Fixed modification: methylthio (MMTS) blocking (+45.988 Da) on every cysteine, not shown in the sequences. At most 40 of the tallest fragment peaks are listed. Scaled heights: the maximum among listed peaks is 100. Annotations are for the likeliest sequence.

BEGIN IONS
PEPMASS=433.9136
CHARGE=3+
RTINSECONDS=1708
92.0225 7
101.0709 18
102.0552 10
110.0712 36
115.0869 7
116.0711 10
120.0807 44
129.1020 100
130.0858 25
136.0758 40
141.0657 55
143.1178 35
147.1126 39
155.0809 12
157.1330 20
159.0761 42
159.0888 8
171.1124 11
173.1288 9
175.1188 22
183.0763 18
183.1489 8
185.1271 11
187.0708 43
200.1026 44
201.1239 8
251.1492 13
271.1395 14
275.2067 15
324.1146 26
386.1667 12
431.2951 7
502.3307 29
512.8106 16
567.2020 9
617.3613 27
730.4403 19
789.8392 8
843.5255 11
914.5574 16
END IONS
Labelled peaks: 147.1126 y1+ +K, 275.2067 y2+ +K, 431.2951 y4+ +GV, 502.3307 y5+ +A, 617.3613 y6+ +D, 730.4403 y7+ +L, 843.5255 y8+ +L, 914.5574 y9+ +A, 187.0708 b2+ +AD, 386.1667 b4+ +AQ, 129.1020 y1-H2O+, 130.0858 y1-NH3+, 512.8106 y10-H2O++, 159.0761 a2+, 271.1395 internal AQA, 101.0709 Imm-Q
Leading candidate: ADAQALLDAGVKK
Assignment confidence: firm
Error: -0.3 ppm | Share of listed intensity explained: 48% | Cleavages seen: 9 of 12 | Protein: Annexin (LOC103519073, A0A3Q0JD94) | Species: Diaphorina citri | Order not fixed by the main ion series: A1-D2, A3-Q4, G10-V11

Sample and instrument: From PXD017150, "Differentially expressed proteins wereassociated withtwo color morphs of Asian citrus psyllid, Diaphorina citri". Taxon: Diaphorina citri. The proteins underwent trypsin digestion. Instrument: Q Exactive.